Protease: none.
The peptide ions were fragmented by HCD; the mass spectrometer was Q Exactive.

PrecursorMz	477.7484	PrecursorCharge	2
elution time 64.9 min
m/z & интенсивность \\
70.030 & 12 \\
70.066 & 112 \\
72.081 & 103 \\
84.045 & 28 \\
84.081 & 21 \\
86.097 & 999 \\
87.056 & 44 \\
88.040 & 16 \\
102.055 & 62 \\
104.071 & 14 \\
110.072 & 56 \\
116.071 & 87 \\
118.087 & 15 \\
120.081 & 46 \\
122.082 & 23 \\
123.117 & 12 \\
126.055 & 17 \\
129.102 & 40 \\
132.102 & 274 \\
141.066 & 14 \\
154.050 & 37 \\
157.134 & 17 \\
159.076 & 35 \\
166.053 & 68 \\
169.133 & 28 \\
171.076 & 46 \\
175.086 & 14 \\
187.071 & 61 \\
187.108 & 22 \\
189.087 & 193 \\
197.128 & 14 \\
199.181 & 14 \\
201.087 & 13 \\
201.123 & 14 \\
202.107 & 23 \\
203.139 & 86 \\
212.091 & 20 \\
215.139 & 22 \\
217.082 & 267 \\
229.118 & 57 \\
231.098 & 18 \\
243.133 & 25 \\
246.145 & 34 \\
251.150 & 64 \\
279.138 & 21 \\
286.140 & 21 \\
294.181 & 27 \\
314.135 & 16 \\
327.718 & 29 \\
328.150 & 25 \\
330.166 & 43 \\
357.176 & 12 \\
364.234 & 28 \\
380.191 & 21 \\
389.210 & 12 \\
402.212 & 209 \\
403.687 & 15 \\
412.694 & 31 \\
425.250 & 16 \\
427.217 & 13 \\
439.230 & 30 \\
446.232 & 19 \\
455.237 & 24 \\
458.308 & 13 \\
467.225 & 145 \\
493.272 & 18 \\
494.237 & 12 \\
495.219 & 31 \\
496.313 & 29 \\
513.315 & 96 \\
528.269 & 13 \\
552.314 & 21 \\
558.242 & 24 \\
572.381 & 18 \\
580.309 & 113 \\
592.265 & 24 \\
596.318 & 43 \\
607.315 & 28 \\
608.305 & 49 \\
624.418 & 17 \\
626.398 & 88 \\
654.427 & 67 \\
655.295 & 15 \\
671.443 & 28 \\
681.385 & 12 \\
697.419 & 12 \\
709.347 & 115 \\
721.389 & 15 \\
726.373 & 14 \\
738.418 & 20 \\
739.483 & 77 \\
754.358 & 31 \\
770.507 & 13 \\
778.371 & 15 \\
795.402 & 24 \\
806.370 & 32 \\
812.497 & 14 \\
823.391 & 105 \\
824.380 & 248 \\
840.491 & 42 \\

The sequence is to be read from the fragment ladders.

Converting the precursor at m/z 477.7484 (2+) to neutral mass gives 953.482 Da.

y ions, from the C-terminus, starting at water plus a proton (19.018):
y1 132.102: +113.084 = L/I
y2 246.145: +114.043 = N
y ion 738.418: +492.273 = a gap that this step does not resolve
Whole peptide (MH+) minus the last y ion: 216.07 = possibly D + T, or E + S (order not shown)

Series: b; read from: N-terminus; start: a proton (1.007):
b2 217.082: +216.075 = possibly C + L/I, or D + T, or E + S (order not shown)
b3 330.166: +113.084 = L/I
b4 467.225: +137.059 = H
b5 580.309: +113.084 = L/I
b6 709.347: +129.038 = E
b7 823.391: +114.044 = N
Gap between the last b ion and the whole peptide (MH+, less water): 113.09 = L/I

Reading, N- to C-terminus: {216.075}LHLENL (unresolved stretches are given as masses). I and L are not distinguished.

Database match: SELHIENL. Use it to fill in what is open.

216.075 = SE (calculated 216.075)
Its calculated mass is 953.482 Da, and the precursor gives 953.482.

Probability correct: 99%
Peak labels:
immonium E-H2O 84.045
immonium L/I 86.097
immonium N 87.056
immonium E 102.055
immonium H 110.072
y1 132.102
a2 189.087
int EL-CO 215.139
b2 217.082
y2-NH3 229.118
int EL 243.133
y2 246.145
int LH 251.150
b3 330.166
y3-H2O 357.176
int LHI 364.234
int ELH 380.191
b7-NH3²⁺ 403.687
a4 439.230
b4 467.225
int HIEN 494.237
a5 552.314
b5 580.309
y5-H2O 607.315
y5-NH3 608.305
b6 709.347
y6-NH3 721.389
y6 738.418
a7 795.402
b7-NH3 806.370
b7 823.391